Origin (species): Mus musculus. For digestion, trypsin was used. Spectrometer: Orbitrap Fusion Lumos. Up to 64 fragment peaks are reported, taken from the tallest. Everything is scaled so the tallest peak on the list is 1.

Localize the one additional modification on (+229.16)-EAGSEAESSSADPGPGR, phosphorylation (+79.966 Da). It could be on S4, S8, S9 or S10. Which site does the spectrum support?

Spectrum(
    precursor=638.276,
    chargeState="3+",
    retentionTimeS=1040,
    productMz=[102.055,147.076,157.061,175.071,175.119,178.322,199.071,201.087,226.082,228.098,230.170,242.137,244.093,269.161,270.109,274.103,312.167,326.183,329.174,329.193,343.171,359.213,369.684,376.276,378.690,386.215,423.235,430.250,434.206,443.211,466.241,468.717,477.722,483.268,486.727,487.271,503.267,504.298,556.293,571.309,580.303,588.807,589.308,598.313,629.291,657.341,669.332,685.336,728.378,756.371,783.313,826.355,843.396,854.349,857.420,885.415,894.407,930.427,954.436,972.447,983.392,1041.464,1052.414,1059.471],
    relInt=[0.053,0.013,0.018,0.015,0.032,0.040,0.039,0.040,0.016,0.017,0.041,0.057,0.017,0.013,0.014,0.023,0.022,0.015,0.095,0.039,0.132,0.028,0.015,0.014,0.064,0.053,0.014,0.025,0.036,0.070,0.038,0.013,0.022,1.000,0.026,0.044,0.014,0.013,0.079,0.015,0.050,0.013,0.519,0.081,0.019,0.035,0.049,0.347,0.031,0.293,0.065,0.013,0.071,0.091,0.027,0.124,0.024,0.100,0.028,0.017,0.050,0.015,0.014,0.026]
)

Site: S4. Peptide: (+229.16)-EAGS(+79.97)EAESSSADPGPGR. Compatible with b5 at 783.313, b6 at 854.349 and y10 at 930.427: S4. Not compatible: S8. Take y9 at 843.396, b6 at 854.349 and y10 at 930.427: this evidence fits S4 and not S9. Looking at y9 at 843.396, b6 at 854.349 and y10 at 930.427, the match is with S4, not with S10.

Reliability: 99%
Marked peaks:
m/z 102.06: imm. E
m/z 147.08: internal SS-CO
m/z 157.06: internal SS-H2O
m/z 175.07: internal SS
m/z 175.12: y1
m/z 201.09: internal EA
m/z 230.17: intact tag
m/z 242.14: y5++
m/z 270.11: internal DPG
m/z 274.10: internal SAD
m/z 312.17: y3-NH3
m/z 329.19: y3
m/z 359.21: b1
m/z 369.68: y8-H2O++
m/z 378.69: y8++
m/z 386.22: y4
m/z 430.25: b2
m/z 466.24: y5-NH3
m/z 483.27: y5
m/z 487.27: b3
m/z 556.29: b4-H3PO4
m/z 669.33: y7
m/z 685.34: b5-H3PO4
m/z 756.37: y8
m/z 783.31: b5
m/z 826.36: a6
m/z 843.40: y9
m/z 854.35: b6
m/z 885.42: b7-H3PO4
m/z 930.43: y10
m/z 972.45: b8-H3PO4
m/z 983.39: b7
m/z 1041.46: y11-H2O
m/z 1052.41: b8-H2O
m/z 1059.47: y11